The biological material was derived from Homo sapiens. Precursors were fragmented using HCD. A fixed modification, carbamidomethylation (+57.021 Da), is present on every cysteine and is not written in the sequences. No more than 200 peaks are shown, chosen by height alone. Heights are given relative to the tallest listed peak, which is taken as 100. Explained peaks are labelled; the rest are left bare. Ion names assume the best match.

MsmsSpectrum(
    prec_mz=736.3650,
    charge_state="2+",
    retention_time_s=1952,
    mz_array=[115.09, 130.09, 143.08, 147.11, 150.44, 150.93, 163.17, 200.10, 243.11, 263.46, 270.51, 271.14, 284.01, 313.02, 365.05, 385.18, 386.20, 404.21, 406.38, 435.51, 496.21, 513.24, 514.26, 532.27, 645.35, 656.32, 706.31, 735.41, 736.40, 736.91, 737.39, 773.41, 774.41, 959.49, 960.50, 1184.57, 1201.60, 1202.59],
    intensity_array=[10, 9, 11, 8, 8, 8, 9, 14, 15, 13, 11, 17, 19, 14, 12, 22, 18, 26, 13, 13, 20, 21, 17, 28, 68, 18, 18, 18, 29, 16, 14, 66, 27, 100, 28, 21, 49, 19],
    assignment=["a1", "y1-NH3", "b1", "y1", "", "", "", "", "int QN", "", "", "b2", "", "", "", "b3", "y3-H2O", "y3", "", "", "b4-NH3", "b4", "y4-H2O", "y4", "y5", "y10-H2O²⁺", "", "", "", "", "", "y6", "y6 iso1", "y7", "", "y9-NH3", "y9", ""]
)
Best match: [Carbamyl]-VQNQWQLQQEK (prob. 99%)
Formula: C63H98N20O21; Theoretical neutral mass: 1470.7215 Da; Mass error: -4.1 ppm; From protein: Outer kinetochore KNL1 complex subunit ZWINT (ZWINT, O95229); Residues: 152-162; Precursor neutral mass: 1470.715 Da